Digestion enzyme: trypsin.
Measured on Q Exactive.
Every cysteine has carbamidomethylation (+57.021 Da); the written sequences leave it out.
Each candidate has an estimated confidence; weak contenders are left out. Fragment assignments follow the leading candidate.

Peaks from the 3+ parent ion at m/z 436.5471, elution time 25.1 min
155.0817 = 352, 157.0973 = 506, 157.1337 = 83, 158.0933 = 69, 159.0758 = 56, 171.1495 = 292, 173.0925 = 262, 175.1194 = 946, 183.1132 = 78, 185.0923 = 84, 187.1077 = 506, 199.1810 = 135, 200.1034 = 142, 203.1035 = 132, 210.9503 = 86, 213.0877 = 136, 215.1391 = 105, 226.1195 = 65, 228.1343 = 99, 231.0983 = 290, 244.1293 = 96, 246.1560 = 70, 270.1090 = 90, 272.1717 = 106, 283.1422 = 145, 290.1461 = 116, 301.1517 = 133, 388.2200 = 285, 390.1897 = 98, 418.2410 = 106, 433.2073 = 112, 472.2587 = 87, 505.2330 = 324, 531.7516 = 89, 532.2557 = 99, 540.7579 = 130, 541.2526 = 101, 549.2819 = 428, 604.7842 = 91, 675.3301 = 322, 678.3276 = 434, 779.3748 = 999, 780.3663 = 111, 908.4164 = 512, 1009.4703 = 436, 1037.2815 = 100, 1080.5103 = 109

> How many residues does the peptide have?
12 amino acid residues.

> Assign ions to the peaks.
175.1194: y1, 290.1461: y2, 418.2410: y3, 549.2819: y4, 678.3276: y5, 779.3748: y6, 390.1897: y6^2, 908.4164: y7, 1009.4703: y8, 505.2330: y8^2, 1080.5103: y9, 540.7579: y9^2, 604.7842: y11^2, 157.0973: b2, 228.1343: b3, 158.0933: y1-NH3, 532.2557: y4-NH3, 531.7516: y9-H2O^2, 155.0817: internal AT-H2O, 173.0925: internal AT, 200.1034: internal GAA, 203.1035: internal TE-CO, 213.0877: internal TE-H2O, 231.0983: internal TE, 244.1293: internal KD, 301.1517: internal GAAT

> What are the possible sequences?
* VGAATETEMKDR [near certain]